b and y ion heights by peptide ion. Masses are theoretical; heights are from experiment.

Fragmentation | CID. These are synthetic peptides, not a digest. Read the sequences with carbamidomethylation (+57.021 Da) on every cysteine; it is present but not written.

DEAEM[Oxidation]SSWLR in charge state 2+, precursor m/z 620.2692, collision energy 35
498.234: I = 999 "y8^2"
795.382: I = 763 "y6"
995.461: I = 687 "y8"
648.346: I = 644 "y5"
924.424: I = 591 "y7"
474.282: I = 451 "y3"
592.192: I = 440 "b5"
245.077: I = 430 "b2"
288.203: I = 419 "y2"
1065.419: I = 365 "b9"
561.314: I = 290 "y4"
952.335: I = 269 "b8"
445.157: I = 236 "b4"
316.114: I = 226 "b3"
562.756: I = 183 "y9^2"
679.224: I = 172 "b6"
766.256: I = 161 "b7"
462.716: I = 86 "y7^2"
175.119: I = 54 "y1"
398.195: I = 43 "y6^2"

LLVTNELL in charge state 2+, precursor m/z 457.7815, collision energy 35
783.461: I = 999 "b7"
670.377: I = 599 "b6"
541.334: I = 360 "b5"
245.186: I = 270 "y2"
326.244: I = 160 "b3"
374.229: I = 150 "y3"
801.472: I = 130 "y7"
132.102: I = 80 "y1"
427.292: I = 30 "b4"
227.175: I = 20 "b2"

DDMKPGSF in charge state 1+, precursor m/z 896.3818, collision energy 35
666.328: I = 999 "y6"
407.193: I = 340 "y4"
781.355: I = 200 "y7"
731.303: I = 110 "b7"
362.102: I = 70 "b3"
535.287: I = 70 "y5"
490.197: I = 50 "b4"
644.271: I = 30 "b6"
587.249: I = 20 "b5"

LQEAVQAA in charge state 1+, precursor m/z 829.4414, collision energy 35
740.394: I = 999 "b7"
669.357: I = 470 "b6"
541.298: I = 440 "b5"
588.299: I = 100 "y6"
442.230: I = 80 "b4"
371.193: I = 40 "b3"
388.219: I = 40 "y4"
242.150: I = 30 "b2"
289.151: I = 30 "y3"
459.256: I = 30 "y5"
716.357: I = 10 "y7"

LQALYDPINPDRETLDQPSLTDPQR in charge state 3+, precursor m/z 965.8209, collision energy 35
1096.551: I = 999 "y19^2"
1327.656: I = 899 "y23^2"
1235.596: I = 849 "y21^2"
913.474: I = 779 "y8"
1154.064: I = 629 "y20^2"
914.498: I = 370 "b8"
1292.138: I = 300 "y22^2"
991.995: I = 290 "b17^2"
934.461: I = 270 "y16^2"
927.965: I = 250 "b16^2"
400.230: I = 230 "y3"
1248.616: I = 200 "b22^2"
1041.532: I = 190 "y9"
1156.559: I = 170 "y10"
704.361: I = 140 "b6"
870.452: I = 120 "b15^2"
816.421: I = 90 "y7"
313.187: I = 70 "b3"
828.421: I = 70 "y14^2"
616.305: I = 60 "y5"
885.935: I = 60 "y15^2"
1028.541: I = 60 "b9"
1140.579: I = 60 "b20^2"
1191.103: I = 60 "b21^2"
589.334: I = 50 "b5"
426.271: I = 40 "b4"
457.241: I = 40 "y8^2"
515.257: I = 40 "y4"
1240.621: I = 40 "b11"
1269.643: I = 40 "y11"
729.389: I = 30 "y6"
813.910: I = 30 "b14^2"
1040.521: I = 30 "b18^2"
1048.024: I = 30 "y18^2"
1084.037: I = 30 "b19^2"
1982.982: I = 30 "b17"
750.370: I = 20 "y13^2"
1854.923: I = 20 "b16"
1361.172: I = 10 "b24^2"
1370.691: I = 10 "y12"
1396.722: I = 10 "b12"
1525.765: I = 10 "b13"

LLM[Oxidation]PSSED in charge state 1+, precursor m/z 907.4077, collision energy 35
534.204: I = 999 "y5"
681.240: I = 270 "y6"
774.370: I = 260 "b7"
645.328: I = 80 "b6"
374.211: I = 30 "b3"
558.296: I = 30 "b5"
350.119: I = 10 "y3"
437.151: I = 10 "y4"
794.324: I = 10 "y7"

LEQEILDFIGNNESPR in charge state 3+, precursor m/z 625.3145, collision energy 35
773.354: I = 999 "y7"
988.499: I = 635 "b8"
574.770: I = 599 "y10^2"
613.319: I = 470 "b5"
726.403: I = 458 "b6"
359.204: I = 364 "y3"
517.257: I = 294 "y9^2"
841.430: I = 294 "b7"
488.246: I = 235 "y4"
443.723: I = 212 "y8^2"
816.405: I = 188 "y14^2"
272.172: I = 176 "y2"
716.332: I = 176 "y6"
387.180: I = 165 "y7^2"
602.289: I = 165 "y5"
1101.583: I = 153 "b9"
500.235: I = 118 "b4"
886.438: I = 94 "y8"
371.193: I = 82 "b3"
243.134: I = 71 "b2"
358.670: I = 59 "y6^2"
752.376: I = 59 "y13^2"
244.627: I = 35 "y4^2"
687.854: I = 35 "y12^2"
301.648: I = 24 "y5^2"
880.926: I = 24 "y15^2"
1033.506: I = 24 "y9"
1158.604: I = 24 "b10"

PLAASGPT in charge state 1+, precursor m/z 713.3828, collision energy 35
497.272: I = 999 "b6"
440.250: I = 972 "b5"
353.218: I = 853 "b4"
503.246: I = 653 "y6"
432.209: I = 573 "y5"
282.181: I = 413 "b3"
594.325: I = 200 "b7"
217.118: I = 120 "y2"
361.172: I = 120 "y4"
274.140: I = 107 "y3"
616.330: I = 93 "y7"
211.144: I = 67 "b2"

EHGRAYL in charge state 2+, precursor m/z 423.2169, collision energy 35
579.325: I = 999 "y5"
357.670: I = 856 "b6^2"
267.109: I = 500 "b2"
358.696: I = 464 "y6^2"
366.202: I = 392 "y3"
295.165: I = 285 "y2"
132.102: I = 214 "y1"
714.332: I = 125 "b6"
551.268: I = 89 "b5"
716.384: I = 89 "y6"
324.130: I = 54 "b3"
522.303: I = 54 "y4"
276.138: I = 36 "b5^2"
480.231: I = 36 "b4"
240.619: I = 18 "b4^2"

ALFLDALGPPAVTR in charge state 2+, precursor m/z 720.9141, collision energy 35
640.378: I = 999 "y6"
697.399: I = 959 "y7"
801.451: I = 619 "b8"
744.429: I = 430 "b7"
631.345: I = 180 "b6"
810.483: I = 150 "y8"
996.547: I = 70 "y10"
881.520: I = 60 "y9"
560.308: I = 50 "b5"
1165.662: I = 40 "b12"
276.167: I = 30 "y2"
628.854: I = 30 "y12^2"
332.197: I = 20 "b3"
375.235: I = 20 "y3"
445.281: I = 20 "b4"
543.325: I = 20 "y5"
685.396: I = 20 "y13^2"
1066.593: I = 20 "b11"
555.319: I = 10 "y11^2"
1109.631: I = 10 "y11"

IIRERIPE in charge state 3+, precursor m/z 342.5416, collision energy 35
456.767: I = 999 "y7^2"
391.256: I = 849 "b6^2"
400.225: I = 609 "y6^2"
334.714: I = 140 "b5^2"
245.113: I = 130 "y2"
227.175: I = 70 "b2"
439.782: I = 70 "b7^2"
358.197: I = 20 "y3"
383.277: I = 20 "b3"

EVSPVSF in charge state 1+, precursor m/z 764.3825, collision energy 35
449.239: I = 999 "y4"
536.271: I = 519 "y5"
599.304: I = 300 "b6"
512.271: I = 200 "b5"
253.118: I = 40 "y2"
413.203: I = 30 "b4"
316.150: I = 10 "b3"